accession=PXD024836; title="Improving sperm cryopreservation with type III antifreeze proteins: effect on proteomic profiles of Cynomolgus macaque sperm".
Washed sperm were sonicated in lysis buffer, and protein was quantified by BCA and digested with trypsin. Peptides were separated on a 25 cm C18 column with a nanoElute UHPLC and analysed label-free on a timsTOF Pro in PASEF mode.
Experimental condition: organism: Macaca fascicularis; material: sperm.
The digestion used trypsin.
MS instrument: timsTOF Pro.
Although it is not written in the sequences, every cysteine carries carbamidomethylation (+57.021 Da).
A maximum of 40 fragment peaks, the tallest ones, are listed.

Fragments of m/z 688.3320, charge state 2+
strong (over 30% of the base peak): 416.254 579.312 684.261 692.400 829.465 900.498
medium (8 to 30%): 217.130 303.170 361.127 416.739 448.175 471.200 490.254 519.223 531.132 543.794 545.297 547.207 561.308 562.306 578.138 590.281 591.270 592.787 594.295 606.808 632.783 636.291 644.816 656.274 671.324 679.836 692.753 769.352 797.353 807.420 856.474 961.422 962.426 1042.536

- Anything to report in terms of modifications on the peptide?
  Modifications to report: none.

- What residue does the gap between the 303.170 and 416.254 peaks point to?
  A difference of 113.084 is observed; it matches leucine or isoleucine (L/I), residue mass 113.084.

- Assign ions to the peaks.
  y2 +QR = 303.170, y3 +L = 416.254, y4 +Y = 579.312, y5 +L = 692.400, y6 +H = 829.465, y7 +A = 900.498, y8(2+) +W = 543.794, y10(2+) +SD = 644.816, b5 = 547.207, b6 +H = 684.261, b7 +L = 797.353, y4-H2O = 561.308, y4-NH3 = 562.306, y9-NH3(2+) = 592.787, a6 = 656.274, a7 = 769.352, precursor-NH3(2+) = 679.836

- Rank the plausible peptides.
  SSDWAHLYLQR
Conf.: 99%
Other contenders: n/a

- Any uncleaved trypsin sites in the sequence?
  There are none.